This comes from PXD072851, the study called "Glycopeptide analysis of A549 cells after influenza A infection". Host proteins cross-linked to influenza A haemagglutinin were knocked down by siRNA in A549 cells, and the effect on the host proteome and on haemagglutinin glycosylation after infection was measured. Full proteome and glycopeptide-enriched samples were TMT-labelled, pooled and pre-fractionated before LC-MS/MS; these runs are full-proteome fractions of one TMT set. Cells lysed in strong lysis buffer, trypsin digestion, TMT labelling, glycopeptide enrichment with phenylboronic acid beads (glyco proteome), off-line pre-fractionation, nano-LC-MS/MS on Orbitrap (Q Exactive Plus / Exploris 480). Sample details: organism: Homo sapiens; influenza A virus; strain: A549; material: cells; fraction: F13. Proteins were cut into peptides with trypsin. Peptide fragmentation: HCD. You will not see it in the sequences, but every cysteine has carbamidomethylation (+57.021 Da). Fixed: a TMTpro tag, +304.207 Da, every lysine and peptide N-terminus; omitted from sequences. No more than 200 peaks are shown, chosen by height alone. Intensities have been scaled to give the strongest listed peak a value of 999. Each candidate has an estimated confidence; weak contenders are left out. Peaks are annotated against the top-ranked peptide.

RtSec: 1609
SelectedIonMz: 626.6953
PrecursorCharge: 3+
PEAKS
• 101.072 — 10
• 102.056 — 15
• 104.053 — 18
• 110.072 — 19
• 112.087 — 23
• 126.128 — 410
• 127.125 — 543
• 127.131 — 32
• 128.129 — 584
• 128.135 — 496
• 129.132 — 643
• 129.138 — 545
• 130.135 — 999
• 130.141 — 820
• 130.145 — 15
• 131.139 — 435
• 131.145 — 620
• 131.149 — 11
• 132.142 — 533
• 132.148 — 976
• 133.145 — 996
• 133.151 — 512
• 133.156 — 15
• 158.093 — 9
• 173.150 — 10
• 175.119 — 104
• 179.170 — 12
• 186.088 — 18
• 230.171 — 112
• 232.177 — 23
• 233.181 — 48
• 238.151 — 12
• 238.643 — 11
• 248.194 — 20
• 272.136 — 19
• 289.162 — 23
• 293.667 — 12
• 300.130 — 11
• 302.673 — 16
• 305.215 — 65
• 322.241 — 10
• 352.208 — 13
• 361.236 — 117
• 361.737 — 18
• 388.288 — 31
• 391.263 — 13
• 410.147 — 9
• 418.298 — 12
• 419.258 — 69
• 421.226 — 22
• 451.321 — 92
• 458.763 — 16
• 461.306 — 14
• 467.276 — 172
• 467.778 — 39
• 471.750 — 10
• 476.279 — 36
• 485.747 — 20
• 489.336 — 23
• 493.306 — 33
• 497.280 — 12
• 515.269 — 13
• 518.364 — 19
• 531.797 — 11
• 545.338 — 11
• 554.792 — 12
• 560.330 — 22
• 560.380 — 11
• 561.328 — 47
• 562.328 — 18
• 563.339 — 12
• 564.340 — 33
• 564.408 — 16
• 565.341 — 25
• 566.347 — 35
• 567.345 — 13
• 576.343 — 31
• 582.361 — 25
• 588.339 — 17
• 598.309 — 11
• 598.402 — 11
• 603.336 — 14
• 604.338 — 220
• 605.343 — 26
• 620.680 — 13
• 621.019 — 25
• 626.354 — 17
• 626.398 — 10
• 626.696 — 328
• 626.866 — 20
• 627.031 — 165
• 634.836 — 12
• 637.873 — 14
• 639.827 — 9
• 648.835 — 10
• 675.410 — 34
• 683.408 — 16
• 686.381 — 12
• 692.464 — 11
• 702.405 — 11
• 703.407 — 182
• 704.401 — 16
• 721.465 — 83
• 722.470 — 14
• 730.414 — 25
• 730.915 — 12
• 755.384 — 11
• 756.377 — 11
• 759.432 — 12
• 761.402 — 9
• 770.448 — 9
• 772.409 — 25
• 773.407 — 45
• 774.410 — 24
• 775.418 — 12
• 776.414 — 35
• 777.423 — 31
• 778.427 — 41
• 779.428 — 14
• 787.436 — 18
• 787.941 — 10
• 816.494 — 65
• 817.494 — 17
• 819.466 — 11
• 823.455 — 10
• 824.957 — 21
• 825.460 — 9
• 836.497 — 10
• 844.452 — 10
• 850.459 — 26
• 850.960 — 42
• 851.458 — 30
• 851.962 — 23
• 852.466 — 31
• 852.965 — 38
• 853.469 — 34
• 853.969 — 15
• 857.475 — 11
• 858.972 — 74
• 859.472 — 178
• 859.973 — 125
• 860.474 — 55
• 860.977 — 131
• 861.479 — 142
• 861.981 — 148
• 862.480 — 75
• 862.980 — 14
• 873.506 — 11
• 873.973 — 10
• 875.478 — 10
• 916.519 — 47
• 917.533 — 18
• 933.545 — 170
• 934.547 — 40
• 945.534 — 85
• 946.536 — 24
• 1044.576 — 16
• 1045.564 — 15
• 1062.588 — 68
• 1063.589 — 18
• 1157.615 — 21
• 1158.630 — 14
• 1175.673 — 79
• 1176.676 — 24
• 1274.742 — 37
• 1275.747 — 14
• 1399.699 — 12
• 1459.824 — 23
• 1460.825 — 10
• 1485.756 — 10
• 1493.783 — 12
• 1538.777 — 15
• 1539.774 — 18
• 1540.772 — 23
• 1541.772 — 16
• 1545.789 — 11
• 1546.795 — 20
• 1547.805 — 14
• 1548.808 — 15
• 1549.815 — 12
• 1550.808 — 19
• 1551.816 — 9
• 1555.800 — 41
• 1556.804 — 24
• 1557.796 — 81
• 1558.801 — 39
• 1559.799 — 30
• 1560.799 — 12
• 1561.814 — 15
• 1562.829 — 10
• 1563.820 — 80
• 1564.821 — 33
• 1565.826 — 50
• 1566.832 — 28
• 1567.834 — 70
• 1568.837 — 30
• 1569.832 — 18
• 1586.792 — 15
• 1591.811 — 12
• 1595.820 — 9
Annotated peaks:
| m/z | ion |
|---|---|
| 175.119 | y1 +R |
| 289.162 | y2 +N |
| 721.465 | y3 +K |
| 361.236 | y3²⁺ |
| 836.497 | y4 +D |
| 933.545 | y5 +P |
| 467.276 | y5²⁺ |
| 1062.588 | y6 +E |
| 531.797 | y6²⁺ |
| 1175.673 | y7 +I |
| 588.339 | y7²⁺ |
| 1274.742 | y8 +V |
| 637.873 | y8²⁺ |
| 1459.824 | y10 +GQ |
| 730.414 | y10²⁺ |
| 419.258 | b1 +N |
| 476.279 | b2 +G |
| 604.338 | b3 +Q |
| 703.407 | b4 +V |
| 816.494 | b5 +I |
| 945.534 | b6 +E |
| 1157.615 | b8 +PD |
| 158.093 | y1-NH3 |
| 272.136 | y2-NH3 |
| 819.466 | y4-NH3 |
| 916.519 | y5-NH3 |
| 458.763 | y5-NH3²⁺ |
| 1044.576 | y6-H2O |
| 1045.564 | y6-NH3 |
| 686.381 | b4-NH3 |
| 391.263 | a1 |
| 576.343 | a3 |
| 675.410 | a4 |
| 917.533 | a6 |
| 621.019 | prec-NH3³⁺ |
| 626.696 | prec³⁺ |
| 186.088 | GQ internal |
| 759.432 | PDKN internal |
| 101.072 | immonium Q |
| 102.056 | immonium E |
| 112.087 | immonium R-NH3 |
| 305.215 | whole tag |
| 126.128 | tag reporter |
| 127.125 | tag reporter |
| 127.131 | tag reporter |
| 128.129 | tag reporter |
| 128.135 | tag reporter |
| 129.132 | tag reporter |
| 129.138 | tag reporter |
| 130.135 | tag reporter |
| 130.141 | tag reporter |
| 130.145 | tag reporter |
| 131.139 | tag reporter |
| 131.145 | tag reporter |
| 131.149 | tag reporter |
| 132.142 | tag reporter |
| 132.148 | tag reporter |
| 133.145 | tag reporter |
| 133.151 | tag reporter |
| 133.156 | tag reporter |
| 361.737 | y3²⁺+i |
| 467.778 | y5²⁺+i |
| 605.343 | b3+i |
| 627.031 | prec³⁺+i |
| 722.470 | y3+i |
| 730.915 | y10²⁺+i |
| 817.494 | b5+i |
| 934.547 | y5+i |
| 946.536 | b6+i |
| 1063.589 | y6+i |
| 1176.676 | y7+i |
| 1275.747 | y8+i |
| 1460.825 | y10+i |
Best hit: NGQVIEPDKNR 0.99
Chemical formula: C68[13C]14H138N20[15N]4O25; Mass error: +1.3 ppm; Protein match: Zinc finger CCCH domain-containing protein 7A (ZC3H7A, Q8IWR0); Precursor neutral mass: 1877.064 Da; Order not shown by the fragments: none